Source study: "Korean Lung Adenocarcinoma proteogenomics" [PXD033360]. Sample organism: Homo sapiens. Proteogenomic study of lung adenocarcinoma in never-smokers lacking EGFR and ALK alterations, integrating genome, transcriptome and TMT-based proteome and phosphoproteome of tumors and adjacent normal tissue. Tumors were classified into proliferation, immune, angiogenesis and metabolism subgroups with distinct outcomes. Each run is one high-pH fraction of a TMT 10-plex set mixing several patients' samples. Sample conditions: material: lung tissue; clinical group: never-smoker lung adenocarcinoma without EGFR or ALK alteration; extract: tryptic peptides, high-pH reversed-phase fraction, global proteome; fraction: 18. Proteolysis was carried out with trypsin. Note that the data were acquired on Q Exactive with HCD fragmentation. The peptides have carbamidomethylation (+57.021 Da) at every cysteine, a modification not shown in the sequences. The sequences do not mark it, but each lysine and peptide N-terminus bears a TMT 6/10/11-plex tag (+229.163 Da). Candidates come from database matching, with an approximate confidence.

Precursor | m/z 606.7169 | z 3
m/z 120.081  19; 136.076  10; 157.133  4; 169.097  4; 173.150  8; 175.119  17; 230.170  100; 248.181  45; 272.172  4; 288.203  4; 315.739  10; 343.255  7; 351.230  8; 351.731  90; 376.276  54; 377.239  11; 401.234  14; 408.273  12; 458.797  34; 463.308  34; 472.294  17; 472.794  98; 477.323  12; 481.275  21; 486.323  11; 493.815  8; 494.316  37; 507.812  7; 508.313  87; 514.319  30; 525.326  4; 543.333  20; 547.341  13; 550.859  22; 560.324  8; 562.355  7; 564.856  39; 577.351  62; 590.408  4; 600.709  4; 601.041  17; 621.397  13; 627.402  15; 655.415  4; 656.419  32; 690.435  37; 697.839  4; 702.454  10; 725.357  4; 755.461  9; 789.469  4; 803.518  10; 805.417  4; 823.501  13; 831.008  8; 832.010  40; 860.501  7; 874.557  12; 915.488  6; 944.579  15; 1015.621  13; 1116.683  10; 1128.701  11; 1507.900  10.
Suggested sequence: KDLEALLNSK [0.99]
Elemental formula: C73[13C]12H147N16[15N]3O23
Theoretical neutral mass: 1817.1231 Da
Matched intensity: 56%
Backbone bonds with an ion: 8 of 9
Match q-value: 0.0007
Protein: Prelamin-A/C (LMNA, P02545)
Taxon: Homo sapiens
Labelled peaks: 230.170 is cleaved tag, 351.731 is b2 2+, 376.276 is y1, 408.273 is b3 2+, 463.308 is y2, 472.794 is b4 2+, 508.313 is b5 2+, 560.324 is y3-NH3, 564.856 is b6 2+, 577.351 is y3, 600.709 is precursor-H2O 3+, 601.041 is precursor-NH3 3+, 621.397 is b7 2+, 690.435 is y4, 702.454 is b2, 803.518 is y5, 874.557 is y6, 944.579 is b4, 1015.621 is b5, 1116.683 is y8, 1128.701 is b6